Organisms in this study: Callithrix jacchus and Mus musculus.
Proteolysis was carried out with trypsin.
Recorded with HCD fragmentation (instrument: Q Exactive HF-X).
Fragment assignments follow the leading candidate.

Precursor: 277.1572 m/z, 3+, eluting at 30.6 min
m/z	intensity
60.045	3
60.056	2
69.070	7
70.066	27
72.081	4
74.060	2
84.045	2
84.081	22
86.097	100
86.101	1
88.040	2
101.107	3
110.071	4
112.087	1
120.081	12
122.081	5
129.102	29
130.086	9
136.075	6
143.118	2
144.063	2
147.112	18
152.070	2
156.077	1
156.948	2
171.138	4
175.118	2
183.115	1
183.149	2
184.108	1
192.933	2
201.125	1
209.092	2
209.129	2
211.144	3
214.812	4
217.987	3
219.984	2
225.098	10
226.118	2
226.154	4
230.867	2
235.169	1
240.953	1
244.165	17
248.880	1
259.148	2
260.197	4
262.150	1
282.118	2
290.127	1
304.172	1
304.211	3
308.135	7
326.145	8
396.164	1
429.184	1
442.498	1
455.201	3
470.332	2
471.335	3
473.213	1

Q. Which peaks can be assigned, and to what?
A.
147.112	y1 +K
74.060	y1^2
244.165	y2 +P
225.098	b2 +SH
326.145	b3 +T
473.213	b4 +F
129.102	y1-18
130.086	y1-17
226.154	y2-18
308.135	b3-18
455.201	b4-18
60.045	a1
183.149	int LP-28
211.144	int LP
70.066	immonium P
84.081	immonium K-17
86.097	immonium L/I
101.107	immonium K
110.071	immonium H
120.081	immonium F

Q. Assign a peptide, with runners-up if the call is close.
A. SHTFLPK (confidence 95%)